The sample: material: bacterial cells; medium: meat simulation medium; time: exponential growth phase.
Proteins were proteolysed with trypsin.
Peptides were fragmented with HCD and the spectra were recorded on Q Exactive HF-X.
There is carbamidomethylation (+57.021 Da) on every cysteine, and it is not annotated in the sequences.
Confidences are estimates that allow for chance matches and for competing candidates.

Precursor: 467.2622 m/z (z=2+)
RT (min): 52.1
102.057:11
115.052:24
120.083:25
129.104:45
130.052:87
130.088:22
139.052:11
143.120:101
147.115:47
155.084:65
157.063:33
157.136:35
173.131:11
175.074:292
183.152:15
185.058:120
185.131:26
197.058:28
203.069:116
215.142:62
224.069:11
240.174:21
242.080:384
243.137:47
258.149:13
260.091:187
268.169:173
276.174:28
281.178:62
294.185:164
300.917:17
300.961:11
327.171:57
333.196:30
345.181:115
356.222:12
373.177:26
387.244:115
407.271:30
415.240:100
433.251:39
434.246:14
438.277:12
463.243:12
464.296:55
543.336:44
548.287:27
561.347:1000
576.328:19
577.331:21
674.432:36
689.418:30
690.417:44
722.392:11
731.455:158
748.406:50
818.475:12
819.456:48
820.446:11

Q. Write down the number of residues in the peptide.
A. Residues: 9.

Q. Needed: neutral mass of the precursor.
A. The calculation (m/z − 1.00728) × 2 returns 932.510 Da.

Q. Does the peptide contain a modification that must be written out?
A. No, there is none to report.

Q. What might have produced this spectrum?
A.
* DSGIPGLFK (99%)

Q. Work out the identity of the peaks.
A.
ion	m/z
y1+	147.115
y2+	294.185
y3+	407.271
y4+	464.296
y5+	561.347
y5++	281.178
y6+	674.432
y7+	731.455
b2+	203.069
b3+	260.091
b4+	373.177
y1-H2O+	129.104
y1-NH3+	130.088
y2-H2O+	276.174
b2-H2O+	185.058
b3-H2O+	242.080
a2+	175.074
a4+	345.181
internal PG	155.084
internal SGI	258.149
internal GIP	268.169
internal PGLF	415.240
Imm-F	120.083